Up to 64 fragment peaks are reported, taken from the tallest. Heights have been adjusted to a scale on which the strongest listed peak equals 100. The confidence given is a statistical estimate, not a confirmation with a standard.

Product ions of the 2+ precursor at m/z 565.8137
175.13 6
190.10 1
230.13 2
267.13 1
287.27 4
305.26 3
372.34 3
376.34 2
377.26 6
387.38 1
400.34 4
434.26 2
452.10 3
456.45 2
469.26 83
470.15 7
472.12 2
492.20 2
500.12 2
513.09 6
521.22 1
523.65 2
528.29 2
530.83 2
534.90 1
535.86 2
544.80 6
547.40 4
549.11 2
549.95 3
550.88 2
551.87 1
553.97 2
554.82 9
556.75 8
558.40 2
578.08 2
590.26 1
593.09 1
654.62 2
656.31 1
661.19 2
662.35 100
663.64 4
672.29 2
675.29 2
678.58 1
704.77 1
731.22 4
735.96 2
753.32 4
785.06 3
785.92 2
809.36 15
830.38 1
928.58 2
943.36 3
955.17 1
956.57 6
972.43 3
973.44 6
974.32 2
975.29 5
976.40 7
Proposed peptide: [TMT6plex]-GIFDFFR
Confidence: very high, 98%
Close rivals: none
Modified residues: a TMT 6/10/11-plex tag on the N-terminus | Elemental formula: C53[13C]4H80N11[15N]O12 | Intensity explained: 64% | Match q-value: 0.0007 | Source protein: RNA helicase (PAPYR_702, A0ABQ8UW72) | Location: 363-369 | Taxon: Paratrimastix pyriformis | Order not fixed by the main ion series: none
Labelled peaks:
175.13 6 y1+
190.10 1 ?
230.13 2 ?
267.13 1 ?
287.27 4 b1+
305.26 3 y2-NH3+
372.34 3 a2+
376.34 2 ?
377.26 6 ?
387.38 1 ?
400.34 4 b2+
434.26 2 ?
452.10 3 ?
456.45 2 ?
469.26 83 y3+
470.15 7 y3+ 13C
472.12 2 ?
492.20 2 ?
500.12 2 ?
513.09 6 ?
521.22 1 ?
523.65 2 ?
528.29 2 ?
530.83 2 ?
534.90 1 ?
535.86 2 ?
544.80 6 ?
547.40 4 b3+
549.11 2 ?
549.95 3 ?
550.88 2 ?
551.87 1 ?
553.97 2 ?
554.82 9 ?
556.75 8 ?
558.40 2 ?
578.08 2 ?
590.26 1 ?
593.09 1 ?
654.62 2 ?
656.31 1 ?
661.19 2 ?
662.35 100 b4+
663.64 4 ?
672.29 2 ?
675.29 2 ?
678.58 1 ?
704.77 1 ?
731.22 4 y5+
735.96 2 ?
753.32 4 ?
785.06 3 ?
785.92 2 ?
809.36 15 b5+
830.38 1 ?
928.58 2 a6+
943.36 3 ?
955.17 1 ?
956.57 6 b6+
972.43 3 ?
973.44 6 ?
974.32 2 ?
975.29 5 ?
976.40 7 ?

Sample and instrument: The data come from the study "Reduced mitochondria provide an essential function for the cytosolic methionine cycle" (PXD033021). Sample source (organism): Paratrimastix pyriformis. Experimental condition: material: cells; tmt channels: differential centrifugation subcellular fractions (LOPIT). Proteolysis: trypsin. Setup: Orbitrap Fusion, CID. Fragment tolerance: 0.5 m/z.